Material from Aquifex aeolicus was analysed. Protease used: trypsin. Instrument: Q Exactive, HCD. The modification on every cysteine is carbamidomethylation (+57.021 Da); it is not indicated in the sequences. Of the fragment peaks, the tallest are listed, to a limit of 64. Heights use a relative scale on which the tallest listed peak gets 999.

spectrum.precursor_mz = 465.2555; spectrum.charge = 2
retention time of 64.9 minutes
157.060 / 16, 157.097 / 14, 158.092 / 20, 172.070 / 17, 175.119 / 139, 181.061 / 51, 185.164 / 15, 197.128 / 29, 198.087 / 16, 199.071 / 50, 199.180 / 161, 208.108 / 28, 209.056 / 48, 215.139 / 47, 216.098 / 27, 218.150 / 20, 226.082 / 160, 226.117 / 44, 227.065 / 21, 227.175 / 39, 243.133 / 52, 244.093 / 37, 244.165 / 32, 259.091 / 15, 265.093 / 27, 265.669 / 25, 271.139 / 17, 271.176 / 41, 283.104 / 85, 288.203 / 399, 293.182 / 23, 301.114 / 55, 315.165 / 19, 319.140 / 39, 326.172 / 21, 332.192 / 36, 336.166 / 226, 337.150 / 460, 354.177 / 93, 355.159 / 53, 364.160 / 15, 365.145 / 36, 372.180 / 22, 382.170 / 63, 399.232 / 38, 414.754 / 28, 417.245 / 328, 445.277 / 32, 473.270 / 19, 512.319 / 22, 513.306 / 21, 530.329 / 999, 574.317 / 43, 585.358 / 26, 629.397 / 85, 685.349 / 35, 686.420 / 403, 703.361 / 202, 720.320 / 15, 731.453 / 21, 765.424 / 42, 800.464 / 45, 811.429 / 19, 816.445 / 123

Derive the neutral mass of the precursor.
In daltons, 928.496, from (m/z − 1.00728) × 2.

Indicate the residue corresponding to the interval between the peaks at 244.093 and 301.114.
Gap of 57.021 observed, consistent with residue mass 57.021 for glycine (G).

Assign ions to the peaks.
y1+ +R 175.119
y2+ +I 288.203
y3+ +E 417.245
y4+ +L 530.329
y4++ 265.669
y5+ +V 629.397
y6+ +G 686.420
y7+ +N 800.464
b2+ +EN 244.093
b3+ +G 301.114
y1-NH3+ 158.092
y2-NH3+ 271.176
y3-H2O+ 399.232
y4-H2O+ 512.319
y4-NH3+ 513.306
b2-H2O+ 226.082
b2-NH3+ 227.065
b3-H2O+ 283.104
b4-H2O+ 382.170
a2+ 216.098
internal-GV 157.097
internal-NG 172.070
internal-LE-CO 215.139
internal-LE 243.133
internal-NGV 271.139

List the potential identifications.
ENGVLEIR
Confidence: 0.99